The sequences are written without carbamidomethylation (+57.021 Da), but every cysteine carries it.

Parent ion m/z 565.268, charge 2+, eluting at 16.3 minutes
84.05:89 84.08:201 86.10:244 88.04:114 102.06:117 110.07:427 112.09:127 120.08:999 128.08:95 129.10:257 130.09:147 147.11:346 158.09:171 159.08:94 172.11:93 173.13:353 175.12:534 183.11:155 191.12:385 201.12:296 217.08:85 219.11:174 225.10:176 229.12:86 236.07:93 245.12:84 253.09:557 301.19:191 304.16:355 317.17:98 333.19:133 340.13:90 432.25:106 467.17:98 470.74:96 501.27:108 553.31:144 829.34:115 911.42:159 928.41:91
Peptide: FADENPHTAK - 0.90
Elemental formula: C49H72N14O17
Matched intensity: 49%
Backbone bonds with an ion: 3 of 9
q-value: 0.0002
From protein: Splicing factor Cactin (cacn-1, G5EG14)
Protein positions: 209-218
Order taken from the database: F1-A2, D3-N5, P6-A9
What each peak is: 84.05 immonium E-H2O, 84.08 immonium K-NH3, 88.04 immonium D, 102.06 immonium E, 110.07 immonium H, 120.08 immonium F, 129.10 y1-H2O, 130.09 y1-NH3, 147.11 y1, 191.12 a2, 201.12 y2-NH3, 219.11 b2, 301.19 y3-H2O, 553.31 y5, 911.42 y8

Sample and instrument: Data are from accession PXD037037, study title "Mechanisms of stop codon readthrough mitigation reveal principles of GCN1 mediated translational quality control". The study covers Caenorhabditis elegans and Homo sapiens. Peptides were generated by digestion with trypsin. MS2 spectra: HCD, acquired on Q Exactive HF.